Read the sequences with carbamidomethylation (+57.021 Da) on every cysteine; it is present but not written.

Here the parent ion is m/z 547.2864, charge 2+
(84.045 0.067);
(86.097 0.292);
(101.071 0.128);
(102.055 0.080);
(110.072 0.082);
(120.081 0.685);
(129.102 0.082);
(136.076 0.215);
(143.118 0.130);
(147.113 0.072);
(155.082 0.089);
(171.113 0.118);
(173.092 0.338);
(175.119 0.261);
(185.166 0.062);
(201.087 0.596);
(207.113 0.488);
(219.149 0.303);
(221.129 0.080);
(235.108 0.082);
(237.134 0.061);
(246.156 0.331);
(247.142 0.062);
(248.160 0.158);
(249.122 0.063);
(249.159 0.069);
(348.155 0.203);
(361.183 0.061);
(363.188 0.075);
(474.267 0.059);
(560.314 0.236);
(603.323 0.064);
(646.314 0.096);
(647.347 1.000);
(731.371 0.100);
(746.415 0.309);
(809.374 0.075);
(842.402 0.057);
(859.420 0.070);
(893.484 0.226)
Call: AEFVSGSQLR - very high, 99%
Calculated mass: 1092.5564 Da | Matched intensity: 63% | Bonds covered: 5 of 9 | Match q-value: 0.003 | Source protein: ATP synthase peripheral stalk subunit d, mitochondrial (Atp5pd, Q9DCX2) | Position in protein: 102-111 | Protein's organism: Mus musculus | Observed mass: 1092.558 Da | Specificity: one end was not made by the enzyme
Explained peaks: 175.119 y1; 560.314 y5; 647.347 y6; 746.415 y7; 893.484 y8; 201.087 b2; 348.155 b3; 173.092 a2; 219.149 int. FV-CO; 247.142 int. FV; 84.045 imm. E-H2O; 86.097 imm. L/I; 101.071 imm. Q; 102.055 imm. E; 120.081 imm. F

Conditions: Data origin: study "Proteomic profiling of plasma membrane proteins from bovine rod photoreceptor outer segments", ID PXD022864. The study's record names Bos taurus and Mus musculus. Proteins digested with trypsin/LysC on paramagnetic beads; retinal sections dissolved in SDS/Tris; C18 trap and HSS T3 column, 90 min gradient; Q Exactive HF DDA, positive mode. The sample: material: retina serial section; section number: 2. Protease for the digest: trypsin. Instrument: Q Exactive HF, HCD.